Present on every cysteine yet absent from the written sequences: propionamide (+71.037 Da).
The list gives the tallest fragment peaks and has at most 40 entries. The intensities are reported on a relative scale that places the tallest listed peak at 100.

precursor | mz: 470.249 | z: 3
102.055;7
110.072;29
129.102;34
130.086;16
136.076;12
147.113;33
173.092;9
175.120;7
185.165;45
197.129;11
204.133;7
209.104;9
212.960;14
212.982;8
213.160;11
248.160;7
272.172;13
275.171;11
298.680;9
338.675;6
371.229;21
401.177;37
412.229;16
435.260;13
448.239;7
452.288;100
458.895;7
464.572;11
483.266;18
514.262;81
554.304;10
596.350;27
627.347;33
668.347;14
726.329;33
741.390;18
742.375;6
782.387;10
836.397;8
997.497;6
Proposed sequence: REDLLNNAAHAGK
Estimated probability: 0.99
Modified residues: none | Formula: C58H97N21O20 | Calculated monoisotopic mass: 1407.7219 Da | Intensity explained: 53% | Backbone bonds with an ion: 10 of 12 | Protein: 4-aminobutyrate aminotransferase, mitochondrial (ABAT, Q9BGI0) | Location: 401-413 | Taxon: Bos taurus | Residues the ladder does not order: R1-D3
Annotation: 102.055 -> imm E | 110.072 -> imm H | 129.102 -> y(1)-H2O | 130.086 -> y(1)-NH3 | 147.113 -> y(1) | 204.133 -> y(2) | 209.104 -> int AH | 275.171 -> y(3) | 401.177 -> b(3) | 412.229 -> y(4) | 448.239 -> y(9)^2+ | 464.572 -> precursor-NH3^3+ | 483.266 -> y(5) | 514.262 -> b(4) | 554.304 -> y(6) | 627.347 -> b(5) | 668.347 -> y(7) | 741.390 -> b(6) | 782.387 -> y(8) | 997.497 -> b(9)

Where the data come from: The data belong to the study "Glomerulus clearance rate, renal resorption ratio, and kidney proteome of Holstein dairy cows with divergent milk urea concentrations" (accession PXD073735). Taxonomy: Bos taurus. Sample details: strain: German Holstein; material: kidney cortex and medulla; medium: total mixed ration, 15% crude protein. Proteins were subjected to digestion with trypsin. Instrument = Q Exactive HF.